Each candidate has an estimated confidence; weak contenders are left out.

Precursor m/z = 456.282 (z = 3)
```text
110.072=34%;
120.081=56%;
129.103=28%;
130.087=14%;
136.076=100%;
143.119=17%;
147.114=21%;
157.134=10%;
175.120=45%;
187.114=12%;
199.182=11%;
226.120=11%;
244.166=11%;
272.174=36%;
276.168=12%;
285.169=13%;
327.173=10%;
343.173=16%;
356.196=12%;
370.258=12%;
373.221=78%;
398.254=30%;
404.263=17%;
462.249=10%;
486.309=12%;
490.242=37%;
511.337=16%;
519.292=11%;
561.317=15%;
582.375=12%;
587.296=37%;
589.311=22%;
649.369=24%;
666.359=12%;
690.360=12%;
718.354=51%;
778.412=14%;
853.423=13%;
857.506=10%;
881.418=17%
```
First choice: RQLIAAGFHLLK
Confidence in the match: secure, 99%
Runners-up: none
Calculated monoisotopic mass: 1365.8245 Da; Matched intensity: 26%; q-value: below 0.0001; Observed mass: 1365.824 Da; Stretches of unproven order: R1-Q2, A6-F8, H9-L11
What each peak is:
  110.07 imm(H)
  120.08 imm(F)
  129.10 y1-H2O+
  130.09 y1-NH3+
  147.11 y1+
  285.17 b2+
  370.26 a3+
  398.25 b3+
  511.34 b4+
  582.38 b5+
  857.51 b8+

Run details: The peptides come from proteins digested with trypsin. Peptides were fragmented with HCD.